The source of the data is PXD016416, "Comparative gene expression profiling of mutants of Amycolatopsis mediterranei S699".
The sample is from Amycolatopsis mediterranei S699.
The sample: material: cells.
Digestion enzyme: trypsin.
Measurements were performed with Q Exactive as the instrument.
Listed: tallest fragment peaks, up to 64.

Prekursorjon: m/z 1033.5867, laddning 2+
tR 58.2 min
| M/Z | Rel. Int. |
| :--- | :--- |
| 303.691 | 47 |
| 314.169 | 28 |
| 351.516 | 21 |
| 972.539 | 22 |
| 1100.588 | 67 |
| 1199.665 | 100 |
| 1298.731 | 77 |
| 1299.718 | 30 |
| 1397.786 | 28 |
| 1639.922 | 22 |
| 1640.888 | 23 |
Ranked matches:
* VDVIGGGAVVVQTLAEQLAAR - strong
Mods: none
Backbone bonds with an ion: 7 of 20
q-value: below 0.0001
From protein: Ppx/GppA family phosphatase (RAM_42090, A0A9R0P638)
Protein's organism: Amycolatopsis mediterranei
Precursor neutral mass: 2065.159 Da
Order taken from the database: V1-V3, G5-A8, T13-R21
Matched peaks:
- 314.17: b3
- 972.54: y9
- 1100.59: y10
- 1199.67: y11
- 1298.73: y12
- 1397.79: y13
- 1639.92: y17